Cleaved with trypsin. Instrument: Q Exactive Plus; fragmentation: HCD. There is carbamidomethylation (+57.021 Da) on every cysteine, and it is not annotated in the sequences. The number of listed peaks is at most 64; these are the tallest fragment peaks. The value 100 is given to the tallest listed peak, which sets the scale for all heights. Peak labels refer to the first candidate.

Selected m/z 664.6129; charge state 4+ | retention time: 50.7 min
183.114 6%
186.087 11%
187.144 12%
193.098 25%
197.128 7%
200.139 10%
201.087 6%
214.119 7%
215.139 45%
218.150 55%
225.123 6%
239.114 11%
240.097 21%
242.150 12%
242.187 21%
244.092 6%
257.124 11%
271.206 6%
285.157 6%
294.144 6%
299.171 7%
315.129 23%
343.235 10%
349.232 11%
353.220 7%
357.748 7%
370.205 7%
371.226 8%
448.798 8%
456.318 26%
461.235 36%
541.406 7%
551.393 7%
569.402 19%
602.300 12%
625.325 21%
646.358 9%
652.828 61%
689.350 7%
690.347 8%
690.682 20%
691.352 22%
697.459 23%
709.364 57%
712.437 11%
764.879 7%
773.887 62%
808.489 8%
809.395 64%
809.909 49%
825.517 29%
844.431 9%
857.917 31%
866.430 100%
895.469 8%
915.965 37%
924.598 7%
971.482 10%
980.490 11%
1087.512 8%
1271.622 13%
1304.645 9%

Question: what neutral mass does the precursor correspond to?
It comes to 2654.422 Da, via (m/z − 1.00728) × 4.

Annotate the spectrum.
218.15 = y2 +AK, 461.24 = y4 +NE, 689.35 = y6 +LD, 602.30 = y11++, 1304.65 = y12 +T, 652.83 = y12++, 709.36 = y13++ +L, 773.89 = y14++ +E, 809.40 = y15++ +A, 866.43 = y16++ +N, 915.97 = y17++ +V, 242.19 = b2 +LK, 343.24 = b3 +T, 456.32 = b4 +I, 569.40 = b5 +I, 697.46 = b6 +Q, 349.23 = b6++, 825.52 = b7 +Q, 924.60 = b8 +V, 200.14 = y2-H2O, 764.88 = y14-H2O++, 857.92 = y16-NH3++, 971.48 = y18-NH3++, 551.39 = b5-H2O, 808.49 = b7-NH3, 541.41 = a5, 186.09 = internal NA, 187.14 = internal TI-CO, 197.13 = internal TI-H2O, 201.09 = internal AE, 214.12 = internal VN, 215.14 = internal TI, 242.15 = internal IQ, 244.09 = internal NE, 257.12 = internal QQ, 285.16 = internal VNA, 315.13 = internal NAE, 370.21 = internal IQQ

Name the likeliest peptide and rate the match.
1) LKTIIQQVNAELTGERTALDNEAK - near certain

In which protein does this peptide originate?
OmpH-like outer membrane protein (CCNA_01991, A0A0H3C992), residues 67 to 90.

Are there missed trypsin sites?
2 missed, following K2 and R16.